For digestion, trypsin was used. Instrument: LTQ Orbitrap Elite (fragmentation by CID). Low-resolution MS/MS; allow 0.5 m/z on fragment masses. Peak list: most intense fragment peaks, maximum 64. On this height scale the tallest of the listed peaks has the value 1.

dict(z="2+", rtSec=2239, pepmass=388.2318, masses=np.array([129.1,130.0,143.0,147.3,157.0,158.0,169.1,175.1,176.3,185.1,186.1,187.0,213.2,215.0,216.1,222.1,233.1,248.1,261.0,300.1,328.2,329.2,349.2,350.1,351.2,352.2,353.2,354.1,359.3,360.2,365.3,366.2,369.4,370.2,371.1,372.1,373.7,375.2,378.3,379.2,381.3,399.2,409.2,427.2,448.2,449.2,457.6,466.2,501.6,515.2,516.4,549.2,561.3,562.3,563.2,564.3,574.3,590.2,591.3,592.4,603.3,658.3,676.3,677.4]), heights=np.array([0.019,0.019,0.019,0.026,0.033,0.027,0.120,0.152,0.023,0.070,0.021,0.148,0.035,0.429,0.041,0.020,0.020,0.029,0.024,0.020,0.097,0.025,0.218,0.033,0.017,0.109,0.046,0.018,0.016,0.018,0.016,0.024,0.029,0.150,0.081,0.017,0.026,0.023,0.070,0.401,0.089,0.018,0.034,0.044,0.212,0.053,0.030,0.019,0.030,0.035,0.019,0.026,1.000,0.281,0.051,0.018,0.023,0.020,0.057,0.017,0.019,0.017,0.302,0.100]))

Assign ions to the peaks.
187.0 is a2; 215.0 is b2; 248.1 is y2; 300.1 is a3; 328.2 is b3; 349.2 is y3; 350.1 is y3 M+1; 379.2 is parent-H2O++; 409.2 is b4-H2O; 427.2 is b4; 448.2 is y4; 449.2 is y4 M+1; 561.3 is y5; 562.3 is y5 M+1; 676.3 is y6; 677.4 is y6 M+1

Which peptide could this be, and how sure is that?
VDLVTTK
Chance of being right: 0.99